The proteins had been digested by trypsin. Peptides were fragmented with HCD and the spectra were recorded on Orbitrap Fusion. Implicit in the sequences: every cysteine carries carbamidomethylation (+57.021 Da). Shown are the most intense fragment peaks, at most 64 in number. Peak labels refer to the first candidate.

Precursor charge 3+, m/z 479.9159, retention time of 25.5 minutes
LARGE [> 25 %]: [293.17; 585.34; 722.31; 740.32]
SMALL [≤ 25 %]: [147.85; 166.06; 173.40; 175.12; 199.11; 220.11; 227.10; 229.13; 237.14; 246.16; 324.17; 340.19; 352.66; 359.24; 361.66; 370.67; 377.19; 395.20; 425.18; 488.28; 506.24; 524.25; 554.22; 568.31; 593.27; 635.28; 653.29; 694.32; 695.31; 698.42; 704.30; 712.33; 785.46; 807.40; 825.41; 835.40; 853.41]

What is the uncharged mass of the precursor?
Take the m/z, subtract 1.00728, multiply what remains by 3, and you get 1436.726 Da.

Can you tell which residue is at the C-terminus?
Arginine, R.

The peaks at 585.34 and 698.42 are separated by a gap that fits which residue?
Observed difference: 113.08. Matching residue: leucine or isoleucine (L/I). Residue mass: 113.08.

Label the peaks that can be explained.
* 175.12 = y1+ +R
* 246.16 = y2+ +A
* 359.24 = y3+ +I
* 488.28 = y4+ +E
* 585.34 = y5+ +P
* 293.17 = y5++
* 698.42 = y6+ +L
* 785.46 = y7+ +S
* 237.14 = b2+ +VH
* 324.17 = b3+ +S
* 395.20 = b4+ +A
* 524.25 = b5+ +E
* 653.29 = b6+ +E
* 740.32 = b7+ +S
* 370.67 = b7++
* 853.41 = b8+ +L
* 229.13 = y2-NH3+
* 568.31 = y5-NH3+
* 377.19 = b4-H2O+
* 506.24 = b5-H2O+
* 635.28 = b6-H2O+
* 722.31 = b7-H2O+
* 361.66 = b7-H2O++
* 835.40 = b8-H2O+
* 712.33 = a7+
* 825.41 = a8+
* 199.11 = internal PE-CO
* 227.10 = internal PE
* 340.19 = internal LPE
* 425.18 = internal HSAE

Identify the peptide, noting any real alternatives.
#1 VHSAEESLPEIAR (0.99)

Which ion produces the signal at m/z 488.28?
Peak m/z 488.28 -> y4+: the last 4 residues (EIAR), charge 1+.

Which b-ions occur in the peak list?
b2, b3, b4, b5, b6, b7 and b8.